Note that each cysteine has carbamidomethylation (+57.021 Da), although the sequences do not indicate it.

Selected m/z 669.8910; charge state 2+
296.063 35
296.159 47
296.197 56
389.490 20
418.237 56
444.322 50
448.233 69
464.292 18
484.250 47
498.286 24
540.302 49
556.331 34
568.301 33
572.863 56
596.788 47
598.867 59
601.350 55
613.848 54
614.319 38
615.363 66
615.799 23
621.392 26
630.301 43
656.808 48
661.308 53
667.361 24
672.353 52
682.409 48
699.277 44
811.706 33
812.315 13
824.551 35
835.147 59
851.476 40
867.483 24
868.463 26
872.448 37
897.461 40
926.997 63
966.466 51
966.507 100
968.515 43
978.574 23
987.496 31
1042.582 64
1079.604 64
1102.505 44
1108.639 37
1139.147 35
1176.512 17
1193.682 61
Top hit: LRPDANVEALLK 0.90
Modified residues: none
Precursor error: +0.6 ppm
Intensity explained: 18%
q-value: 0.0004
Protein match: Outer membrane receptor proteins, mostly Fe transport (SAMN05444388_103225, A0A1M5KUY8)
Location: 136-147
Organism: Flavobacterium johnsoniae
Observed mass: 1337.767 Da
Order taken from the database: L1-N6, V7-E8, L11-K12
Ions assigned: 444.322 [y4] | 667.361 [b6] | 448.233 [b8 2+] | 966.507 [b9] | 1079.604 [b10] | 540.302 [b10 2+] | 556.331 [y5-NH3]

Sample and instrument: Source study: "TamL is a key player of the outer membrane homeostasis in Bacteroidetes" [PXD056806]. Sample organism: Flavobacterium johnsoniae. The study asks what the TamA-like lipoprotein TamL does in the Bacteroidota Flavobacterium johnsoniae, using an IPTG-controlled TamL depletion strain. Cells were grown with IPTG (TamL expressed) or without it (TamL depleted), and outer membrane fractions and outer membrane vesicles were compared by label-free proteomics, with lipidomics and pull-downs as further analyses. Sample conditions: medium: CYE medium. For digestion, trypsin was used. Instrument | timsTOF Pro.